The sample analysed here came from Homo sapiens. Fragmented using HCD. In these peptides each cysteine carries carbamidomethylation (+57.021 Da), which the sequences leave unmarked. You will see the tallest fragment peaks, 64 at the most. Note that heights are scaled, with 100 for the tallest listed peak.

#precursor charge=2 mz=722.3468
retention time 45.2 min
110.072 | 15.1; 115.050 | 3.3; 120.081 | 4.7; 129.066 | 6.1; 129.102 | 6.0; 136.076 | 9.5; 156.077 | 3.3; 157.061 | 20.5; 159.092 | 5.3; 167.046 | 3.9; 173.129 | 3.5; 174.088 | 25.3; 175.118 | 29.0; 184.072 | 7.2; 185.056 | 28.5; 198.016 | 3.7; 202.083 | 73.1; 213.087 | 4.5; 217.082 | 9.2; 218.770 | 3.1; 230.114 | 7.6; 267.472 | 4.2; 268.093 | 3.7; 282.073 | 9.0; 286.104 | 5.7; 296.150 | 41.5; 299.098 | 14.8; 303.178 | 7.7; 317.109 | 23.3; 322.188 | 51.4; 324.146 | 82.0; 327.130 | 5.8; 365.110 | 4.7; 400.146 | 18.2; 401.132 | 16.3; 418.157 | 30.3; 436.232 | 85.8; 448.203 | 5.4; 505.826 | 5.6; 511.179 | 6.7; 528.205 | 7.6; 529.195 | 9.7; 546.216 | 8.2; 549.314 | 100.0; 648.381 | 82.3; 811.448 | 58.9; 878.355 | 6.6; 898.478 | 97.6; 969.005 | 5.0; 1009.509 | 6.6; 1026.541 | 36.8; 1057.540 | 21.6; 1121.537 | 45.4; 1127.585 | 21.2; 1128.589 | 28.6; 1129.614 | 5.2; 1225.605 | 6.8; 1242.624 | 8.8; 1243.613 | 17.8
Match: NSDTQSYVLNFR, probability 0.99
Molecular formula: C62H94N18O22
Protein: Tubby-related protein 3 (TULP3, O75386)
Position in protein: 369-380
Precursor neutral mass: 1442.679 Da
Residues whose order the peaks leave open: N1-S2
Ions assigned: 549.314 y4; 898.478 y7; 436.232 y3; 648.381 y5; 202.083 b2; 811.448 y6; 322.188 y2; 1026.541 y8; 418.157 b4; 175.118 y1; 1128.589 y9 M+1; 185.056 b2-NH3; 174.088 a2; 317.109 b3; 1127.585 y9; 400.146 b4-H2O; 401.132 b4-NH3; 299.098 b3-H2O; 529.195 b5-NH3; 136.076 Imm-Y; 217.082 int(DT); 1242.624 y10; 546.216 b5; 230.114 int(TQ); 528.205 b5-H2O; 184.072 b2-H2O; 878.355 b8-NH3; 1009.509 y8-NH3; 120.081 Imm-F